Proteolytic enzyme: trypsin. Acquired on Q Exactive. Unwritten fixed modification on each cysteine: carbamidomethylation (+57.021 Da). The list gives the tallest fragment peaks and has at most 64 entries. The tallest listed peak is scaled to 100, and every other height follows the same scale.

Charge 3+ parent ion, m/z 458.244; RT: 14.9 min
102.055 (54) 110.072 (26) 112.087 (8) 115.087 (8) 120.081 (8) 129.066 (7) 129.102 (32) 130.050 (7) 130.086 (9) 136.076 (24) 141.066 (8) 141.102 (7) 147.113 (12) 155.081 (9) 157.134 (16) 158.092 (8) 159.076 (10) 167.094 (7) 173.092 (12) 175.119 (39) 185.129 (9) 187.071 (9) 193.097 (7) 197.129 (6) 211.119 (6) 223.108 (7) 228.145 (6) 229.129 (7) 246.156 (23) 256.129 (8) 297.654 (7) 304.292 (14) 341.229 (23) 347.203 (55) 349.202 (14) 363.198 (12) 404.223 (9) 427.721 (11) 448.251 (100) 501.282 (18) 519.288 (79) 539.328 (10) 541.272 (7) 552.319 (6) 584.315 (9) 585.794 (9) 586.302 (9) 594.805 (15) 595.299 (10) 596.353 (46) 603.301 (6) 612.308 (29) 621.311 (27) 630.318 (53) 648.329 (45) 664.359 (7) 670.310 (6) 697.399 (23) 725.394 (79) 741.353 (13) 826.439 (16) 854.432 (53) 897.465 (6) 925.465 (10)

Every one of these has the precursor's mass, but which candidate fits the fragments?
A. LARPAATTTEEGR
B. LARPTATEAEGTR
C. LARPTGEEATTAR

C (LARPTGEEATTAR). Count the b and y ions that match: 5 for A, 6 for B and 17 for C.

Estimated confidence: 0.99
Ions assigned: 175.119 (y1), 246.156 (y2), 347.203 (y3), 448.251 (y4), 519.288 (y5), 648.329 (y6), 594.805 (y11++), 630.318 (y12++), 185.129 (b2), 341.229 (b3), 539.328 (b5), 596.353 (b6), 725.394 (b7), 363.198 (b7++), 854.432 (b8), 427.721 (b8++), 925.465 (b9), 158.092 (y1-NH3), 228.145 (y2-H2O), 229.129 (y2-NH3), 501.282 (y5-H2O), 585.794 (y11-H2O++), 621.311 (y12-H2O++), 157.134 (a2), 697.399 (a7), 826.439 (a8), 141.066 (int TG-H2O), 155.081 (int AT-H2O), 159.076 (int TG), 173.092 (int AT), 187.071 (int GE), 256.129 (int PTG), 102.055 (Imm-E), 112.087 (Imm-R-NH3)